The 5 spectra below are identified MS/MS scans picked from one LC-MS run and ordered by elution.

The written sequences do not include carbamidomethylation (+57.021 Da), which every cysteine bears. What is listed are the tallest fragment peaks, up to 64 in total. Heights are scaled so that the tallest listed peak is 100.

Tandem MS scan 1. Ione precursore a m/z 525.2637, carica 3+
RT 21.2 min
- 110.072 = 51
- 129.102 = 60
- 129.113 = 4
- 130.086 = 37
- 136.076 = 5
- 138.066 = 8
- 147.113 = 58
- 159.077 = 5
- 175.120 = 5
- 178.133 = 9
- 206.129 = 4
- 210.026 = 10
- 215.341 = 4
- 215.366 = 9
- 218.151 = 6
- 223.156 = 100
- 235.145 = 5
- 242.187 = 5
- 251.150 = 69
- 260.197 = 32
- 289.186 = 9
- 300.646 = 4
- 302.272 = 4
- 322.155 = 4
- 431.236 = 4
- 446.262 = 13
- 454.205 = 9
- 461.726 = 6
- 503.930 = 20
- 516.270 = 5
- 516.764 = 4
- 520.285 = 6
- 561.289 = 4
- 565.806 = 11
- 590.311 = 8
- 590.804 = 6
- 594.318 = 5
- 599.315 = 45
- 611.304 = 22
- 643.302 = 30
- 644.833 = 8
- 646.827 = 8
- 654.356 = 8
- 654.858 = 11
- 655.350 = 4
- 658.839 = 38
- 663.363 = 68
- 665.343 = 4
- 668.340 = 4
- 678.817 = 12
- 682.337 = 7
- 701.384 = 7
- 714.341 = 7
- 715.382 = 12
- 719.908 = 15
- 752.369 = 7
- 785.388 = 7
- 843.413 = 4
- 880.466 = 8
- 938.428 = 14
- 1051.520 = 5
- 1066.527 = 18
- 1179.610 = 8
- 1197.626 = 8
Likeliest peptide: RGDRDM(+15.99)QPVVDAAK (confidence 90%)
Monoisotopic mass: 1572.7678 Da
Bonds covered: 4 of 13
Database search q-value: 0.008
What each peak is:
- 110.072 = 51 (n/a)
- 129.102 = 60 (y1-H2O)
- 129.113 = 4 (a1)
- 130.086 = 37 (y1-NH3)
- 136.076 = 5 (n/a)
- 138.066 = 8 (n/a)
- 147.113 = 58 (y1)
- 159.077 = 5 (n/a)
- 175.120 = 5 (n/a)
- 178.133 = 9 (n/a)
- 206.129 = 4 (n/a)
- 210.026 = 10 (n/a)
- 215.341 = 4 (n/a)
- 215.366 = 9 (n/a)
- 218.151 = 6 (y2)
- 223.156 = 100 (n/a)
- 235.145 = 5 (n/a)
- 242.187 = 5 (n/a)
- 251.150 = 69 (n/a)
- 260.197 = 32 (n/a)
- 289.186 = 9 (y3)
- 300.646 = 4 (b5^2)
- 302.272 = 4 (n/a)
- 322.155 = 4 (n/a)
- 431.236 = 4 (n/a)
- 446.262 = 13 (n/a)
- 454.205 = 9 (n/a)
- 461.726 = 6 (n/a)
- 503.930 = 20 (p-CH4SO^3)
- 516.270 = 5 (n/a)
- 516.764 = 4 (n/a)
- 520.285 = 6 (n/a)
- 561.289 = 4 (n/a)
- 565.806 = 11 (n/a)
- 590.311 = 8 (n/a)
- 590.804 = 6 (n/a)
- 594.318 = 5 (n/a)
- 599.315 = 45 (n/a)
- 611.304 = 22 (n/a)
- 643.302 = 30 (b11^2)
- 644.833 = 8 (n/a)
- 646.827 = 8 (n/a)
- 654.356 = 8 (n/a)
- 654.858 = 11 (n/a)
- 655.350 = 4 (n/a)
- 658.839 = 38 (n/a)
- 663.363 = 68 (n/a)
- 665.343 = 4 (n/a)
- 668.340 = 4 (n/a)
- 678.817 = 12 (b12^2)
- 682.337 = 7 (n/a)
- 701.384 = 7 (n/a)
- 714.341 = 7 (b13^2)
- 715.382 = 12 (n/a)
- 719.908 = 15 (n/a)
- 752.369 = 7 (n/a)
- 785.388 = 7 (n/a)
- 843.413 = 4 (n/a)
- 880.466 = 8 (n/a)
- 938.428 = 14 (n/a)
- 1051.520 = 5 (n/a)
- 1066.527 = 18 (n/a)
- 1179.610 = 8 (n/a)
- 1197.626 = 8 (n/a)

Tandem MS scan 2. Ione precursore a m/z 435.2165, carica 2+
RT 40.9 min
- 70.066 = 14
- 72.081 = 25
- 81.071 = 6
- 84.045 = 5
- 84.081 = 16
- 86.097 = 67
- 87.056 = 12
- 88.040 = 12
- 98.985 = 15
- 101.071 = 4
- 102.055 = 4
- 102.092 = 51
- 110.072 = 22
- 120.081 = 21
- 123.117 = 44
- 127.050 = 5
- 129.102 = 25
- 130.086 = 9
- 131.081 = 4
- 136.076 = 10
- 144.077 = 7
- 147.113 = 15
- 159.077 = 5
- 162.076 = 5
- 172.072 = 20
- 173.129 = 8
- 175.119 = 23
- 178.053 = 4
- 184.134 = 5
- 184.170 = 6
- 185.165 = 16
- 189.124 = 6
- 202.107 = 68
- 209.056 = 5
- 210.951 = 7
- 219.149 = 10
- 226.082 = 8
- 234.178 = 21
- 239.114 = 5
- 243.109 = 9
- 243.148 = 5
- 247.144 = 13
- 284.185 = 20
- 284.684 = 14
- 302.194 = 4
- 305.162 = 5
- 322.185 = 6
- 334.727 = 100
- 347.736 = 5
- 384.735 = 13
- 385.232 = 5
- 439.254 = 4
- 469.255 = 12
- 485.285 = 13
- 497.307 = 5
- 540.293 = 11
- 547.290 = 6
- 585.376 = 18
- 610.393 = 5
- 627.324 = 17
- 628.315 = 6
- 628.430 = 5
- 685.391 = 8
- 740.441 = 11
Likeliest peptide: NGASAFFR (confidence 99%)
Monoisotopic mass: 868.4192 Da
Bonds covered: 6 of 7
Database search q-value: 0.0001
What each peak is:
- 70.066 = 14 (n/a)
- 72.081 = 25 (n/a)
- 81.071 = 6 (n/a)
- 84.045 = 5 (n/a)
- 84.081 = 16 (n/a)
- 86.097 = 67 (n/a)
- 87.056 = 12 (a1)
- 88.040 = 12 (n/a)
- 98.985 = 15 (n/a)
- 101.071 = 4 (n/a)
- 102.055 = 4 (n/a)
- 102.092 = 51 (n/a)
- 110.072 = 22 (n/a)
- 120.081 = 21 (imm(F))
- 123.117 = 44 (n/a)
- 127.050 = 5 (n/a)
- 129.102 = 25 (n/a)
- 130.086 = 9 (n/a)
- 131.081 = 4 (n/a)
- 136.076 = 10 (n/a)
- 144.077 = 7 (a2)
- 147.113 = 15 (n/a)
- 159.077 = 5 (n/a)
- 162.076 = 5 (n/a)
- 172.072 = 20 (b2)
- 173.129 = 8 (n/a)
- 175.119 = 23 (y1)
- 178.053 = 4 (n/a)
- 184.134 = 5 (n/a)
- 184.170 = 6 (n/a)
- 185.165 = 16 (n/a)
- 189.124 = 6 (n/a)
- 202.107 = 68 (n/a)
- 209.056 = 5 (n/a)
- 210.951 = 7 (n/a)
- 219.149 = 10 (n/a)
- 226.082 = 8 (b3-NH3)
- 234.178 = 21 (n/a)
- 239.114 = 5 (n/a)
- 243.109 = 9 (b3)
- 243.148 = 5 (n/a)
- 247.144 = 13 (n/a)
- 284.185 = 20 (n/a)
- 284.684 = 14 (n/a)
- 302.194 = 4 (n/a)
- 305.162 = 5 (y2-NH3)
- 322.185 = 6 (y2)
- 334.727 = 100 (n/a)
- 347.736 = 5 (n/a)
- 384.735 = 13 (n/a)
- 385.232 = 5 (n/a)
- 439.254 = 4 (n/a)
- 469.255 = 12 (y3)
- 485.285 = 13 (n/a)
- 497.307 = 5 (n/a)
- 540.293 = 11 (y4)
- 547.290 = 6 (n/a)
- 585.376 = 18 (n/a)
- 610.393 = 5 (n/a)
- 627.324 = 17 (y5)
- 628.315 = 6 (n/a)
- 628.430 = 5 (n/a)
- 685.391 = 8 (n/a)
- 740.441 = 11 (n/a)

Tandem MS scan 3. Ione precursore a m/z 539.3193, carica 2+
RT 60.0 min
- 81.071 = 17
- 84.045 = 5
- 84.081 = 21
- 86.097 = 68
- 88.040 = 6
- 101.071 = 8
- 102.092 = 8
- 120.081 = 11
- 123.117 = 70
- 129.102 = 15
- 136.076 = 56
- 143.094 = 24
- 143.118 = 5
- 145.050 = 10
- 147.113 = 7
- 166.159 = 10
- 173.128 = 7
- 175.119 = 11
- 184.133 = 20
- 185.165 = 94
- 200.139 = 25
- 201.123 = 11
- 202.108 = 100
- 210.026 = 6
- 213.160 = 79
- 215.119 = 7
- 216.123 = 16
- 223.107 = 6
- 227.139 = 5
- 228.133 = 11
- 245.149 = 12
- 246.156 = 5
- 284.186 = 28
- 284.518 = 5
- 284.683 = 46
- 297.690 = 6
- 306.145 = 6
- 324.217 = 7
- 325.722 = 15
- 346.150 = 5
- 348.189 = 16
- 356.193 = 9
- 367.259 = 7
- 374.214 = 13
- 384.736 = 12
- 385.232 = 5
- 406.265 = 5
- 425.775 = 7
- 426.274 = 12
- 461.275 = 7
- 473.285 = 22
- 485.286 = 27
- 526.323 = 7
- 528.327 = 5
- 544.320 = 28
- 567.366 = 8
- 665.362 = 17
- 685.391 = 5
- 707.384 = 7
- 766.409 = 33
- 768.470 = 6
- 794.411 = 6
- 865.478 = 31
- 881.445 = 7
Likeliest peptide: VLVTGFLNSK (confidence 99%)
Monoisotopic mass: 1076.6230 Da
Bonds covered: 6 of 9
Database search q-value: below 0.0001
What each peak is:
- 81.071 = 17 (n/a)
- 84.045 = 5 (n/a)
- 84.081 = 21 (imm(K-NH3))
- 86.097 = 68 (imm(L/I))
- 88.040 = 6 (n/a)
- 101.071 = 8 (n/a)
- 102.092 = 8 (n/a)
- 120.081 = 11 (imm(F))
- 123.117 = 70 (n/a)
- 129.102 = 15 (y1-H2O)
- 136.076 = 56 (n/a)
- 143.094 = 24 (n/a)
- 143.118 = 5 (n/a)
- 145.050 = 10 (n/a)
- 147.113 = 7 (y1)
- 166.159 = 10 (n/a)
- 173.128 = 7 (n/a)
- 175.119 = 11 (n/a)
- 184.133 = 20 (n/a)
- 185.165 = 94 (a2)
- 200.139 = 25 (n/a)
- 201.123 = 11 (n/a)
- 202.108 = 100 (n/a)
- 210.026 = 6 (n/a)
- 213.160 = 79 (b2)
- 215.119 = 7 (n/a)
- 216.123 = 16 (n/a)
- 223.107 = 6 (n/a)
- 227.139 = 5 (n/a)
- 228.133 = 11 (n/a)
- 245.149 = 12 (n/a)
- 246.156 = 5 (n/a)
- 284.186 = 28 (n/a)
- 284.518 = 5 (n/a)
- 284.683 = 46 (n/a)
- 297.690 = 6 (n/a)
- 306.145 = 6 (internal-TGF)
- 324.217 = 7 (n/a)
- 325.722 = 15 (n/a)
- 346.150 = 5 (n/a)
- 348.189 = 16 (y3)
- 356.193 = 9 (n/a)
- 367.259 = 7 (n/a)
- 374.214 = 13 (n/a)
- 384.736 = 12 (n/a)
- 385.232 = 5 (n/a)
- 406.265 = 5 (n/a)
- 425.775 = 7 (n/a)
- 426.274 = 12 (n/a)
- 461.275 = 7 (y4)
- 473.285 = 22 (n/a)
- 485.286 = 27 (n/a)
- 526.323 = 7 (n/a)
- 528.327 = 5 (n/a)
- 544.320 = 28 (n/a)
- 567.366 = 8 (n/a)
- 665.362 = 17 (y6)
- 685.391 = 5 (n/a)
- 707.384 = 7 (n/a)
- 766.409 = 33 (y7)
- 768.470 = 6 (n/a)
- 794.411 = 6 (n/a)
- 865.478 = 31 (y8)
- 881.445 = 7 (n/a)

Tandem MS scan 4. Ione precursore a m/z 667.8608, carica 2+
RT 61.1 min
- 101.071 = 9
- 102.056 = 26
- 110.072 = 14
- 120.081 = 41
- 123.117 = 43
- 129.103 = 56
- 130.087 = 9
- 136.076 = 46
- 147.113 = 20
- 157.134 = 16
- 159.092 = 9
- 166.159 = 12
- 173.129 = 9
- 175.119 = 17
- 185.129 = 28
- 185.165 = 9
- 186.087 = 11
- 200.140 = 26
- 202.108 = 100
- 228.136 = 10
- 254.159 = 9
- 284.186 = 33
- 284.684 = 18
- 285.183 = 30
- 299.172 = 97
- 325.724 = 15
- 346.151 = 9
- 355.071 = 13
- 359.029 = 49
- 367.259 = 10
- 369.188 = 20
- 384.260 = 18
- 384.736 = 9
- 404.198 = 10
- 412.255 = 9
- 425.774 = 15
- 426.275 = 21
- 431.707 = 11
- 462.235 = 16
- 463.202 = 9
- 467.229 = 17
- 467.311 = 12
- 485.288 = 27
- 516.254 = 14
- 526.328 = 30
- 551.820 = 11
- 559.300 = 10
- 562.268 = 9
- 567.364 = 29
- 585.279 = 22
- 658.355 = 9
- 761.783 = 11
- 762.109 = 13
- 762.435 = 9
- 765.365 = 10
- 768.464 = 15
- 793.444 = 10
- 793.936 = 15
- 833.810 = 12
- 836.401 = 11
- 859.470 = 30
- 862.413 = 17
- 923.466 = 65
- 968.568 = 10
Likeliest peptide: LANLPAFM(+15.99)VTNK (confidence 90%)
Monoisotopic mass: 1333.7064 Da
Bonds covered: 4 of 11
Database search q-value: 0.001
What each peak is:
- 101.071 = 9 (n/a)
- 102.056 = 26 (n/a)
- 110.072 = 14 (n/a)
- 120.081 = 41 (imm(F))
- 123.117 = 43 (n/a)
- 129.103 = 56 (y1-H2O)
- 130.087 = 9 (y1-NH3)
- 136.076 = 46 (n/a)
- 147.113 = 20 (y1)
- 157.134 = 16 (a2)
- 159.092 = 9 (n/a)
- 166.159 = 12 (n/a)
- 173.129 = 9 (n/a)
- 175.119 = 17 (n/a)
- 185.129 = 28 (b2)
- 185.165 = 9 (n/a)
- 186.087 = 11 (n/a)
- 200.140 = 26 (n/a)
- 202.108 = 100 (n/a)
- 228.136 = 10 (n/a)
- 254.159 = 9 (n/a)
- 284.186 = 33 (n/a)
- 284.684 = 18 (n/a)
- 285.183 = 30 (n/a)
- 299.172 = 97 (b3)
- 325.724 = 15 (n/a)
- 346.151 = 9 (n/a)
- 355.071 = 13 (n/a)
- 359.029 = 49 (n/a)
- 367.259 = 10 (n/a)
- 369.188 = 20 (y6-H2O^2)
- 384.260 = 18 (a4)
- 384.736 = 9 (n/a)
- 404.198 = 10 (n/a)
- 412.255 = 9 (b4)
- 425.774 = 15 (n/a)
- 426.275 = 21 (n/a)
- 431.707 = 11 (n/a)
- 462.235 = 16 (y8^2)
- 463.202 = 9 (internal-PAFM(+15.99))
- 467.229 = 17 (n/a)
- 467.311 = 12 (n/a)
- 485.288 = 27 (n/a)
- 516.254 = 14 (n/a)
- 526.328 = 30 (n/a)
- 551.820 = 11 (n/a)
- 559.300 = 10 (n/a)
- 562.268 = 9 (internal-PAFM(+15.99)V)
- 567.364 = 29 (n/a)
- 585.279 = 22 (n/a)
- 658.355 = 9 (n/a)
- 761.783 = 11 (n/a)
- 762.109 = 13 (n/a)
- 762.435 = 9 (n/a)
- 765.365 = 10 (n/a)
- 768.464 = 15 (n/a)
- 793.444 = 10 (n/a)
- 793.936 = 15 (n/a)
- 833.810 = 12 (n/a)
- 836.401 = 11 (n/a)
- 859.470 = 30 (y8-CH4SO)
- 862.413 = 17 (n/a)
- 923.466 = 65 (y8)
- 968.568 = 10 (n/a)

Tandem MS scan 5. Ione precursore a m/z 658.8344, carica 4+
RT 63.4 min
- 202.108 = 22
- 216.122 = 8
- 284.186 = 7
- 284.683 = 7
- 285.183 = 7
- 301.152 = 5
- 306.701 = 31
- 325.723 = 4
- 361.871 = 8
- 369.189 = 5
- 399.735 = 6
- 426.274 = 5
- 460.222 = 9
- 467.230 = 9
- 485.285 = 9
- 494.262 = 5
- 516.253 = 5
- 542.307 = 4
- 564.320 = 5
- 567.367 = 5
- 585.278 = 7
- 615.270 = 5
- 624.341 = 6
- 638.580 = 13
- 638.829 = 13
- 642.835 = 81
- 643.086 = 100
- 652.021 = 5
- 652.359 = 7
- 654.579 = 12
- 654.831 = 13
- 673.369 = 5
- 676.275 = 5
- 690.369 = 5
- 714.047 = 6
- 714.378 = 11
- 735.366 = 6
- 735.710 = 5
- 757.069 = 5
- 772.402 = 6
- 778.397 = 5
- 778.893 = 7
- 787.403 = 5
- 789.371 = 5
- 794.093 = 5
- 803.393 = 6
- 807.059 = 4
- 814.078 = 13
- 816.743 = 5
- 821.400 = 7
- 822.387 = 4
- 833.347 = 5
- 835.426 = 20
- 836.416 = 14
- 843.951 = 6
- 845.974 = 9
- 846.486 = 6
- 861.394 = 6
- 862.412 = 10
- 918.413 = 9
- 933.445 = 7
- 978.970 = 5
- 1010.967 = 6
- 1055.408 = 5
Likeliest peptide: KGDQADM(+15.99)AIIEFVDREGELRPAR (confidence 99%)
Monoisotopic mass: 2631.3075 Da
Bonds covered: 11 of 22
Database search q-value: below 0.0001
What each peak is:
- 202.108 = 22 (n/a)
- 216.122 = 8 (n/a)
- 284.186 = 7 (n/a)
- 284.683 = 7 (n/a)
- 285.183 = 7 (n/a)
- 301.152 = 5 (b3)
- 306.701 = 31 (y5^2)
- 325.723 = 4 (n/a)
- 361.871 = 8 (y9^3)
- 369.189 = 5 (n/a)
- 399.735 = 6 (y7^2)
- 426.274 = 5 (n/a)
- 460.222 = 9 (n/a)
- 467.230 = 9 (n/a)
- 485.285 = 9 (n/a)
- 494.262 = 5 (n/a)
- 516.253 = 5 (n/a)
- 542.307 = 4 (y9^2)
- 564.320 = 5 (n/a)
- 567.367 = 5 (n/a)
- 585.278 = 7 (n/a)
- 615.270 = 5 (b6)
- 624.341 = 6 (y16^3)
- 638.580 = 13 (n/a)
- 638.829 = 13 (n/a)
- 642.835 = 81 (p-CH4SO^4)
- 643.086 = 100 (p-CH4SO^4+i)
- 652.021 = 5 (n/a)
- 652.359 = 7 (n/a)
- 654.579 = 12 (p-NH3^4)
- 654.831 = 13 (p-NH3^4+i)
- 673.369 = 5 (n/a)
- 676.275 = 5 (n/a)
- 690.369 = 5 (n/a)
- 714.047 = 6 (n/a)
- 714.378 = 11 (y12-NH3^2)
- 735.366 = 6 (y19^3)
- 735.710 = 5 (n/a)
- 757.069 = 5 (n/a)
- 772.402 = 6 (n/a)
- 778.397 = 5 (y13-H2O^2)
- 778.893 = 7 (y13-NH3^2)
- 787.403 = 5 (y13^2)
- 789.371 = 5 (n/a)
- 794.093 = 5 (n/a)
- 803.393 = 6 (n/a)
- 807.059 = 4 (n/a)
- 814.078 = 13 (n/a)
- 816.743 = 5 (n/a)
- 821.400 = 7 (n/a)
- 822.387 = 4 (n/a)
- 833.347 = 5 (b8)
- 835.426 = 20 (y22^3)
- 836.416 = 14 (n/a)
- 843.951 = 6 (y14^2)
- 845.974 = 9 (n/a)
- 846.486 = 6 (n/a)
- 861.394 = 6 (n/a)
- 862.412 = 10 (n/a)
- 918.413 = 9 (n/a)
- 933.445 = 7 (n/a)
- 978.970 = 5 (n/a)
- 1010.967 = 6 (b18^2)
- 1055.408 = 5 (n/a)

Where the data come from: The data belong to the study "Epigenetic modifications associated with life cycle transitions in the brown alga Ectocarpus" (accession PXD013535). The sample comes from Ectocarpus siliculosus. Sample conditions: strain: Ec32; material: histones from isolated nuclei; extract: acid-extracted histones, SDS-PAGE gel band, protease digest. Cleaved with trypsin. Which instrument and fragmentation? Q Exactive HF-X and HCD.